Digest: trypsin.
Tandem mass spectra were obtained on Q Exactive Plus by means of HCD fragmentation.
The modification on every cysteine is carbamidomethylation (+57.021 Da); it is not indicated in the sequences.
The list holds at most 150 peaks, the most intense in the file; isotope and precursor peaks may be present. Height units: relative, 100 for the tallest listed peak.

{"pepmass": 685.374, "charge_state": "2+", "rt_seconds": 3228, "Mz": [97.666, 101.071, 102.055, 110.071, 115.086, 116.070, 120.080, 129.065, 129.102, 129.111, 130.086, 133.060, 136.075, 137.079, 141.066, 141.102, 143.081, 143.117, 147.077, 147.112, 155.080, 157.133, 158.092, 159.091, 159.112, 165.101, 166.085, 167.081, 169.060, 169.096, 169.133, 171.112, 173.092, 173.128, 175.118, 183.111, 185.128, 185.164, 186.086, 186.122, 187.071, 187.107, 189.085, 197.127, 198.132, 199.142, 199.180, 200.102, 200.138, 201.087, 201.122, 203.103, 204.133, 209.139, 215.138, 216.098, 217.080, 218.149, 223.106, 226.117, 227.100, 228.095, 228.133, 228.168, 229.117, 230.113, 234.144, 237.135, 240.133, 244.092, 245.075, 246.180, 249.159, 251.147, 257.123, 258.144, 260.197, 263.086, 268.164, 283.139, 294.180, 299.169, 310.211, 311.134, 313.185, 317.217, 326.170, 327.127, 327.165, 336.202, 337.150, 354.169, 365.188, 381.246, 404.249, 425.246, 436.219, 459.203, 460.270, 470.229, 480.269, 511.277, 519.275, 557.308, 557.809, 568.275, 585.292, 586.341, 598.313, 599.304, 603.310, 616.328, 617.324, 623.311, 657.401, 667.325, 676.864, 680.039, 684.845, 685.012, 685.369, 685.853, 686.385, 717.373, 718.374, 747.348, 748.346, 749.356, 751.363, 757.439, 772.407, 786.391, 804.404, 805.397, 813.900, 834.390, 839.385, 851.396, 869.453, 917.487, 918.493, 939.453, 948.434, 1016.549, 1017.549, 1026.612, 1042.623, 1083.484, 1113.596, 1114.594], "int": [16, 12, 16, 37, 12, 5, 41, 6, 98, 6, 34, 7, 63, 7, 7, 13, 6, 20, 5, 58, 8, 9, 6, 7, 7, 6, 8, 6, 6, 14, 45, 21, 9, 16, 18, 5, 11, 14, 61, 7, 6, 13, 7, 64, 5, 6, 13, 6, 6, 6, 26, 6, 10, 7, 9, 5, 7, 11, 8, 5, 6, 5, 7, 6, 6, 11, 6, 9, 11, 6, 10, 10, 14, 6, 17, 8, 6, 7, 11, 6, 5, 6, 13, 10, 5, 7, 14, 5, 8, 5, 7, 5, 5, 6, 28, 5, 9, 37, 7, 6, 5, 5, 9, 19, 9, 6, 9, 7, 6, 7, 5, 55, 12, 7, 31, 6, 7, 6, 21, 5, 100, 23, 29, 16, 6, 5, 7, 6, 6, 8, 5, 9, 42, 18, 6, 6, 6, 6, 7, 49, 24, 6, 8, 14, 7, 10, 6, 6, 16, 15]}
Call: ANAPVISTPDSAVK
How sure: fairly high
Modified residues: none; Backbone bonds with an ion: 12 of 13; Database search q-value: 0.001; Measured neutral mass: 1368.733 Da; Order not shown by the fragments: A1-N2
Annotated peaks:
685.369 precursor++
129.102 y1-H2O
186.086 b2
147.112 y1
616.328 y6
917.487 y9
804.404 y8
130.086 y1-NH3
404.249 y4
918.493 y9 iso1
557.308 y11++
257.123 b3
717.373 y7
1113.596 y11
1114.594 y11 iso1
1016.549 y10
310.211 internal-PVI
268.164 internal-APV
240.133 internal-SAV-H2O
246.180 y2
436.219 b5-NH3
557.809 y11++ iso1
786.391 y8-H2O
519.275 y5
258.144 internal-SAV
599.304 y6-NH3
337.150 b4-NH3
1017.549 y10 iso1
317.217 y3
598.313 y6-H2O
158.092 a2
169.060 b2-NH3
718.374 y7 iso1
283.139 internal-NAP
381.246 internal-APVI
228.168 y2-H2O